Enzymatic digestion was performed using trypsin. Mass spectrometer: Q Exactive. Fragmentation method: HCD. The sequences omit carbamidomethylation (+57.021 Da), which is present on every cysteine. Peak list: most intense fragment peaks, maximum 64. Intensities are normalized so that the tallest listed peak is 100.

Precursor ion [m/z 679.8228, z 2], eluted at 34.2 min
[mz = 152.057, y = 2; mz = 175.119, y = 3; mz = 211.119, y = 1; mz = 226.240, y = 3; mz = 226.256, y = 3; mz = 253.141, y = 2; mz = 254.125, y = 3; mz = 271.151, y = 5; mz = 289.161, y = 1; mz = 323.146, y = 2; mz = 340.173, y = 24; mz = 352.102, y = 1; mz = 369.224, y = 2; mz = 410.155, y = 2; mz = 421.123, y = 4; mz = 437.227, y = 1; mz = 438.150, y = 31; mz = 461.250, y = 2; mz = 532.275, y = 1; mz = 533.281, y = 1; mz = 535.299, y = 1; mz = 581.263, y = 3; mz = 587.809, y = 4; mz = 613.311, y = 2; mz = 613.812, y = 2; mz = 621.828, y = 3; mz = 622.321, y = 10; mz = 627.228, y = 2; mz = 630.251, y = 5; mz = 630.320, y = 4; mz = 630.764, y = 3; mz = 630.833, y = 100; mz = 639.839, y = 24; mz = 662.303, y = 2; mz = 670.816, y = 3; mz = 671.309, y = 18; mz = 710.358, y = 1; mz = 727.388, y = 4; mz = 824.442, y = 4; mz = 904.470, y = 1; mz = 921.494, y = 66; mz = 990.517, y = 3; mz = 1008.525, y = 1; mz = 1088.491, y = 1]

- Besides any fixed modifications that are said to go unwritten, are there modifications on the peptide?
  Yep: phosphorylation on S3.

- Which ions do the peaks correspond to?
  175.12,y1 +R
533.28,y5
727.39,y7 +PP
824.44,y8 +P
921.49,y9 +P
461.25,y9++
1088.49,y10 +S[Phospho]
271.15,b2 +NR
438.15,b3 +S[Phospho]
613.31,y6-NH3
710.36,y7-NH3
904.47,y9-NH3
990.52,y10-H3PO4
253.14,b2-H2O
254.13,b2-NH3
340.17,b3-H3PO4
421.12,b3-NH3
437.23,b4-H3PO4
410.16,a3
630.83,parent-H3PO4++
670.82,parent-H2O++
671.31,parent-NH3++

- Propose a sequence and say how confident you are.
  #1 NRS[Phospho]PPPPPGGFR 99%

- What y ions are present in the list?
  y1, y5, y7, y8, y9 and y10.

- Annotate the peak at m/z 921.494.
  Ion: y9. m/z: 921.494. Corresponds to the last 9 residues (PPPPPGGFR), charge 1+.